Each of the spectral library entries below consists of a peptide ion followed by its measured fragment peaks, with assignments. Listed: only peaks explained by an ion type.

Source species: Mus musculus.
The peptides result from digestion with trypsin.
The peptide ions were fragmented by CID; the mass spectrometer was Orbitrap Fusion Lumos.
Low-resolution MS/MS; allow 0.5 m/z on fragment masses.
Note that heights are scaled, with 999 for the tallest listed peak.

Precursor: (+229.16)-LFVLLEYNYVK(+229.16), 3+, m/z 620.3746
376.19	999	y1
377.22	205	y1+i
408.40	95	b5^2
472.86	358	b6^2
475.25	809	y2
476.27	224	y2+i
554.30	110	b7^2
571.33	249	b3-H2O
572.33	95	b3-H2O+i
602.81	243	b8-H2O^2 or b8-NH3^2
611.80	744	b8^2
638.37	89	y3
683.89	90	b9-H2O^2
692.75	716	b9^2
742.79	544	b10^2
815.45	144	b5
How sure: confident, 99%

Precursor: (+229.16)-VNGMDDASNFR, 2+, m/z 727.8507
301.03	57	a1
329.04	102	b1
443.07	62	b2
500.13	38	b3
576.02	44	y5-H2O
594.30	999	y5
631.25	68	b4
709.34	555	y6
719.09	764	precursor-H2O^2
746.19	397	b5
747.35	41	b5+i
824.24	52	y7
861.31	926	b6
932.21	111	b7
933.27	38	b7+i
1012.22	74	y9
1019.28	83	b8
1126.26	275	y10
1133.34	76	b9
How sure: confident, 99%